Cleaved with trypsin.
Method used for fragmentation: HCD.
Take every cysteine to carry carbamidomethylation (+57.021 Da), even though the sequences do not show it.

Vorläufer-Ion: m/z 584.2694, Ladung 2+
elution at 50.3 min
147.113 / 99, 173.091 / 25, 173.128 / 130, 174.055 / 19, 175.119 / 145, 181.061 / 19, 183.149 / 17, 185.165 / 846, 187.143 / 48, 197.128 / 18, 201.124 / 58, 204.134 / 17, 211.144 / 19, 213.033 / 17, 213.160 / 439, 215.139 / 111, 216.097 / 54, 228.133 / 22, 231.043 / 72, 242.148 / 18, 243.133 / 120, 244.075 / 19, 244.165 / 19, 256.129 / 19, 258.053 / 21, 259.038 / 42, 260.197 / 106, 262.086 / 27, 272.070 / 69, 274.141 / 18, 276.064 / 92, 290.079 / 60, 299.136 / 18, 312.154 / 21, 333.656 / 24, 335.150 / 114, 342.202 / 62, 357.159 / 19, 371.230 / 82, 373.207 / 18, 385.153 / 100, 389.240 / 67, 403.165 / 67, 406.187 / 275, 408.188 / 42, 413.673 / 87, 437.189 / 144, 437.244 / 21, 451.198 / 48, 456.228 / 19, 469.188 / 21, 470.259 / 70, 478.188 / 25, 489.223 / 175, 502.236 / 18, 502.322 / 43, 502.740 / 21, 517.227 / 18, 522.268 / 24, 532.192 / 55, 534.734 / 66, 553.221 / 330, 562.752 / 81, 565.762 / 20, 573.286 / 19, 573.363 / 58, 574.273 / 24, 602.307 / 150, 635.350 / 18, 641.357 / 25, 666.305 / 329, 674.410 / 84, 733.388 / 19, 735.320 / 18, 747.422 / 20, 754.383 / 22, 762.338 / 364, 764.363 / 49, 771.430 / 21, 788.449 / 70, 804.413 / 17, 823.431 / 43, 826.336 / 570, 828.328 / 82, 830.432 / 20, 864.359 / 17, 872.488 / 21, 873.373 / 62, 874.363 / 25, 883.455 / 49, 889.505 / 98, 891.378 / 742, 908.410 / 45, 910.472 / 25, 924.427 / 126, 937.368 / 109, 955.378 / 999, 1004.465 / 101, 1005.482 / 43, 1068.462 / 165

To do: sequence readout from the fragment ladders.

With m/z 584.2694 and charge 2+, the precursor has a neutral mass of 1166.524 Da.

The y-ion series, read from the C-terminus, with a start of 19.018 (water plus a proton):
y1 175.119: +156.101 = R
y2 335.150: +160.031 = C(+57.02)
y3 406.187: +71.037 = A
y4 553.221: +147.034 = M(+15.99)
y5 666.305: +113.084 = L/I
y6 826.336: +160.031 = C(+57.02)
y7 955.378: +129.042 = E
y8 1068.462: +113.084 = L/I
Final y -> MH+: 99.07 = V

b ladder from the N-terminus, baseline proton = 1.007:
b2 213.160: +212.153 = maybe L/I + V; order not shown
b3 342.202: +129.042 = E
b4 502.236: +160.034 = C(+57.02)

Sequence matched: VLECLM[Oxidation]ACR (theoretical mass 1166.525 Da). The ladders do not distinguish L from I.

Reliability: 99%
Labelled peaks: y1 at 175.12, a2 at 185.17, b2 at 213.16, internal LE-CO at 215.14, internal LE at 243.13, internal EC-CO at 262.09, internal EC-H2O at 272.07, internal EC at 290.08, y5++ at 333.66, y2 at 335.15, b3 at 342.20, internal LEC-H2O at 385.15, internal LEC at 403.17, y3 at 406.19, y6++ at 413.67, y7-H2O++ at 469.19, y7++ at 478.19, y4-CH4SO at 489.22, b4 at 502.24, y8++ at 534.73, y4 at 553.22, y5-CH4SO at 602.31, y5 at 666.31, y6-CH4SO at 762.34, y6 at 826.34, y7-CH4SO at 891.38, y7-H2O at 937.37, y7 at 955.38, y8-CH4SO at 1004.47, y8 at 1068.46